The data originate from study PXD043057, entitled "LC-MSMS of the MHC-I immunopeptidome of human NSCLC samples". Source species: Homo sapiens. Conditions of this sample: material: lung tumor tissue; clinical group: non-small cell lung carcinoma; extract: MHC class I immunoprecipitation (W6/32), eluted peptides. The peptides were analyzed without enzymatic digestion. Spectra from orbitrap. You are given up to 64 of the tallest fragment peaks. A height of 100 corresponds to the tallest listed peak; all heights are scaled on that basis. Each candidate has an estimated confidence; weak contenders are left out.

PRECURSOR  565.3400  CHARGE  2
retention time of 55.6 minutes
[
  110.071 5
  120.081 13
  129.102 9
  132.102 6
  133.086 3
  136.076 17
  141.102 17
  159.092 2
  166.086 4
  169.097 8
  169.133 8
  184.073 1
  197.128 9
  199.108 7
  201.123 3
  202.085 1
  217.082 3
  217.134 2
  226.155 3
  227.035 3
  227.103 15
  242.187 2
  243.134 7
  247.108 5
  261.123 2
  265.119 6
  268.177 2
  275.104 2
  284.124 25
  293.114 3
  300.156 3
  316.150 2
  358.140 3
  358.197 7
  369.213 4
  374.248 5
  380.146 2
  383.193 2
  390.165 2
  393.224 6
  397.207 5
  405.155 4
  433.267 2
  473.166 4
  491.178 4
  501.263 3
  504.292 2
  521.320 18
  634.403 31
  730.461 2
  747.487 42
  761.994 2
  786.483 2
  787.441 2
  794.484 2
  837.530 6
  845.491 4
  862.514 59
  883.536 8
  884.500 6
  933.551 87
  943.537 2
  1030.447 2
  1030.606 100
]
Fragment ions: 166.086 [y1 +F], 393.224 [y3 +RA], 521.320 [y4 +K], 634.403 [y5 +L], 747.487 [y6 +L], 374.248 [y6++], 862.514 [y7 +D], 933.551 [y8 +A], 1030.606 [y9 +P], 197.128 [b2 +VP], 383.193 [b4 +AD], 504.292 [y4-NH3], 730.461 [y6-NH3], 845.491 [y7-NH3], 169.133 [a2], 141.102 [int(PA-CO)], 169.097 [int(PA)], 242.187 [int(LK)], 284.124 [int(PAD)], 300.156 [int(ADL)], 397.207 [int(PADL)], 120.081 [F immonium]
Best match: VPADLLKRAF (0.99)
Mods: none
Theoretical neutral mass: 1128.6655 Da
Error: -0.1 ppm
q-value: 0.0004
From protein: DNA-dependent protein kinase catalytic subunit (PRKDC, P78527)
Residues: 3878-3887
Protein's organism: Homo sapiens
Order taken from the database: R8-A9